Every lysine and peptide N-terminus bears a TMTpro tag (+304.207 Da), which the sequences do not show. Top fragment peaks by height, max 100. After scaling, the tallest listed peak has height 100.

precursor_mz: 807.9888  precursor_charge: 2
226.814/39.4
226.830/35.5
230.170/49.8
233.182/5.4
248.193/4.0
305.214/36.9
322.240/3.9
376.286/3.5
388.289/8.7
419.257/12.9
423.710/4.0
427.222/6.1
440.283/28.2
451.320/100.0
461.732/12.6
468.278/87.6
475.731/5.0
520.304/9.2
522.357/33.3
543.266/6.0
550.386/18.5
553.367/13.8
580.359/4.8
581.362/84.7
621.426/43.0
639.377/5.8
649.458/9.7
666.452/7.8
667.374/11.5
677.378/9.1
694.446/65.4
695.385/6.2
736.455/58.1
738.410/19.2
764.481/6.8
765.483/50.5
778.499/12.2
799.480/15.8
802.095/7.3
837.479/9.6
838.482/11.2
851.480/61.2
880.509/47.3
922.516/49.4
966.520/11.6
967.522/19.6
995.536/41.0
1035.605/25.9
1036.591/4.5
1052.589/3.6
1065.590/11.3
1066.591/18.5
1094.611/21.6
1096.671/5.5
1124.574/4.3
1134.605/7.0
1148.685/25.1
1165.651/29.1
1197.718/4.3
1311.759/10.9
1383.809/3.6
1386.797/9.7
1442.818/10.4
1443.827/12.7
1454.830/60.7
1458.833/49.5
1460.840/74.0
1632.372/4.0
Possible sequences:
  NTFAVEVVK (confidence 99%)
Calculated monoisotopic mass: 1613.9638 Da | Cleavages seen: 8 of 8 | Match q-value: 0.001 | Neutral mass: 1613.963 Da
Fragment assignments: 305.21 is tag ion; 419.26 is b1; 451.32 is y1; 520.30 is b2; 550.39 is y2; 639.38 is a3; 649.46 is y3; 667.37 is b3; 738.41 is b4; 778.50 is y4; 799.48 is precursor-NH3^2; 837.48 is b5; 966.52 is b6; 1065.59 is b7

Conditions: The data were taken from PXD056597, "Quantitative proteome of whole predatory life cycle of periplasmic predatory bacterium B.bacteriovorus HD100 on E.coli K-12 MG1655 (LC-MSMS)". The biological material was derived from Bdellovibrio bacteriovorus HD100. Sample conditions: strain: HD100 and K-12 MG1655; material: cell pellet; genotype: wild type; medium: Ca/HEPES buffer. Peptides were produced with trypsin as the protease. These spectra were measured on Orbitrap Fusion Lumos.